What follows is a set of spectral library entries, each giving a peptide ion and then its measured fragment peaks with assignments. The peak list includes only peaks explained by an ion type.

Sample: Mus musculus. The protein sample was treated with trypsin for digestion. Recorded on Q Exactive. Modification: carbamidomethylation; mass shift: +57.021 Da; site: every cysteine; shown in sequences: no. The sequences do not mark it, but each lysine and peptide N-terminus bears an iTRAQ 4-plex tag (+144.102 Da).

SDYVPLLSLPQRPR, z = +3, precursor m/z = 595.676
'136.08': 257 "imm Y", '145.11': 424 "intact tag", '158.09': 36 "y1-NH3", '175.12': 228 "y1"
'183.15': 168 "int. PL-CO", '204.15': 38 "a1", '211.14': 157 "int. PL", '226.12': 140 "int. PQ"
'232.14': 50 "b1", '251.10': 40 "int. DY-CO", '272.17': 136 "y2", '279.10': 35 "int. DY"
'318.68': 91 "y5-NH3 2+", '324.23': 55 "int. PLL", '327.20': 213 "y5 2+", '339.20': 106 "int. LPQ"
'347.17': 353 "b2", '382.22': 64 "int. PQR", '383.74': 59 "y6 2+", '411.26': 65 "int. PLLS"
'427.25': 49 "y7 2+", '482.24': 118 "a3", '483.80': 62 "y8 2+", '510.23': 552 "b3"
'539.31': 61 "y4-NH3", '580.35': 47 "y10-NH3 2+", '581.31': 107 "a4", '588.86': 664 "y10 2+"
'589.67': 33 "prec-H2O 3+", '609.30': 999 "b4", '636.36': 450 "y5-NH3", '638.40': 97 "y11 2+"
'653.39': 494 "y5", '706.35': 57 "b5", '719.93': 217 "y12 2+", '749.44': 68 "y6-NH3"
'766.47': 67 "y6", '777.44': 103 "y13 2+", '819.44': 246 "b6", '836.47': 218 "y7-NH3"
'853.50': 196 "y7", '949.56': 135 "y8-NH3", '966.59': 106 "y8", '1001.54': 37 "b8-H2O"
'1062.64': 49 "y9-NH3", '1079.67': 38 "y9", '1159.69': 144 "y10-NH3", '1176.72': 192 "y10"
Confidence: 0.99

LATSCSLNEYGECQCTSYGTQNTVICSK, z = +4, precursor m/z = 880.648
'101.07': 66 "imm Q", '102.06': 54 "imm E", '133.04': 242 "imm C(cam)", '136.08': 565 "imm Y"
'145.11': 207 "intact tag", '159.08': 76 "int. GT", '173.13': 97 "int. SL-CO", '187.07': 101 "int. GE"
'198.09': 71 "int. NT-H2O", '201.12': 60 "int. SL", '216.10': 91 "int. NT", '221.09': 77 "int. YG"
'226.08': 191 "int. NE-H2O", '230.11': 59 "int. TQ", '230.20': 52 "a1", '244.09': 149 "int. NE"
'258.19': 151 "b1", '289.10': 335 "int. CQ", '291.21': 430 "y1", '326.14': 70 "int. TQN-H2O"
'326.18': 54 "y4 2+", '329.23': 85 "b2", '344.16': 54 "int. TQN", '347.10': 100 "int. GEC"
'350.14': 51 "int. EYG", '360.24': 60 "y2-H2O", '378.25': 597 "y2", '412.27': 193 "b3-H2O"
'430.28': 161 "b3", '499.30': 128 "b4-H2O", '517.31': 166 "b4", '520.27': 61 "y3-H2O"
'521.25': 57 "y3-NH3", '538.28': 999 "y3", '649.35': 81 "a5", '651.36': 960 "y4"
'659.33': 153 "b5-H2O", '677.34': 197 "b5", '736.38': 72 "a6", '746.36': 359 "b6-H2O"
'750.43': 300 "y5", '764.37': 466 "b6", '849.46': 83 "a7", '851.48': 166 "y6"
'859.45': 232 "b7-H2O", '877.46': 197 "b7", '947.50': 50 "y7-H2O", '948.50': 71 "y7-NH3"
'965.52': 211 "y7", '973.48': 49 "b8-H2O", '991.50': 257 "b8", '1076.56': 56 "y8-NH3"
'1120.54': 327 "b9", '1266.59': 50 "b10-NH3"
Confidence: 0.99

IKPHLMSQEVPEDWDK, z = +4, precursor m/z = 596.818
'102.06': 74 "imm E", '110.07': 178 "imm H", '145.11': 196 "intact tag", '159.09': 162 "imm W"
'199.11': 226 "int. PE-CO", '216.10': 72 "int. SQ", '223.16': 44 "int. HL-CO", '227.10': 178 "int. PE"
'235.12': 101 "int. PH", '251.15': 55 "int. HL", '258.11': 44 "int. QE", '288.15': 73 "y3-NH3 2+"
'291.21': 999 "y1", '342.13': 279 "int. PED", '345.14': 46 "int. SQE", '382.76': 632 "b4 2+"
'406.24': 345 "y2", '439.30': 612 "b5 2+", '458.22': 58 "y6-H2O 2+", '467.23': 203 "y6 2+"
'504.82': 348 "b6 2+", '530.39': 209 "b2", '539.33': 339 "b7-H2O 2+", '548.33': 188 "b7 2+"
'592.32': 371 "y3", '603.36': 261 "b8-H2O 2+", '612.36': 332 "b8 2+", '636.31': 168 "y9-H2O 2+"
'668.38': 54 "b9-NH3 2+", '676.89': 531 "b9 2+", '694.33': 42 "int. PHLMSQ", '707.35': 359 "y4"
'726.42': 48 "b10 2+", '736.51': 43 "a4", '764.50': 196 "b4", '818.38': 75 "y5-H2O"
'836.39': 198 "y5", '877.59': 78 "b5", '933.45': 361 "y6", '1008.63': 62 "b6"
Confidence: 0.99